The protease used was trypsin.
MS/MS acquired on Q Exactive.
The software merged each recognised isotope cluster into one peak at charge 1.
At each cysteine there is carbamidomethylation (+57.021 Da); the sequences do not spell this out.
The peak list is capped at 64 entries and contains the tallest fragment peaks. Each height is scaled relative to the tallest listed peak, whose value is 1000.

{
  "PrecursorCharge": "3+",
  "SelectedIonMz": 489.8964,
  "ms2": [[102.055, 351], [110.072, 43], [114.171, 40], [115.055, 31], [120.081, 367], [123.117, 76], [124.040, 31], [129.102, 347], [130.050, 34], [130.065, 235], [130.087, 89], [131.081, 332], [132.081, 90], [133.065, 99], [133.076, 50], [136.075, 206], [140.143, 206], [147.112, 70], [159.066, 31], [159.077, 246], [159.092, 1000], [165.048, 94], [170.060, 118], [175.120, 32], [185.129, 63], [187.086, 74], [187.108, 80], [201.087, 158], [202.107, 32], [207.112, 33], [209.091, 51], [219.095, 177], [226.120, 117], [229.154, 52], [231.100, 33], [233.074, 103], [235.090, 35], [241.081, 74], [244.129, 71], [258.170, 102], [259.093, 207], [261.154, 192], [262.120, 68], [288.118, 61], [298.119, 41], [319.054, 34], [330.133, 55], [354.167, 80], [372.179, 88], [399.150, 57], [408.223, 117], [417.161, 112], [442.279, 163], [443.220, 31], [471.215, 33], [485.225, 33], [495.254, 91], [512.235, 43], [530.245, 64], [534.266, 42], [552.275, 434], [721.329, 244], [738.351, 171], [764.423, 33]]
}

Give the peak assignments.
[(147.112, "y1"), (261.154, "y2"), (131.081, "y2(2+)"), (408.223, "y3"), (495.254, "y4"), (552.275, "y5"), (738.351, "y6"), (159.077, "b2"), (288.118, "b3"), (417.161, "b4"), (530.245, "b5"), (129.102, "y1-H2O"), (130.087, "y1-NH3"), (244.129, "y2-NH3"), (534.266, "y5-H2O"), (721.329, "y6-NH3"), (399.150, "b4-H2O"), (512.235, "b5-H2O"), (185.129, "internal LA"), (201.087, "internal AE"), (241.081, "internal EE-H2O"), (259.093, "internal EE"), (262.120, "internal FN"), (102.055, "E immonium"), (120.081, "F immonium"), (159.092, "W immonium")]

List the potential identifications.
SAEELAEWGSFNK
Assignment confidence: 99%
Alternative assignments: none

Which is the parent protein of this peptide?
D-arabinitol 2-dehydrogenase [ribulose-forming] (DASC09_033790, A0AAV5QMT1, Saccharomycopsis crataegensis), residues 60 to 72.

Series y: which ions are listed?
y1, y2, y3, y4, y5 and y6.

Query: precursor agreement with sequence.
Theory gives m/z 489.8965; the error is then -0.3 ppm.

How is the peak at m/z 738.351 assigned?
m/z 738.351 is labelled y6, which refers to the last 6 residues (WGSFNK), charge 1+.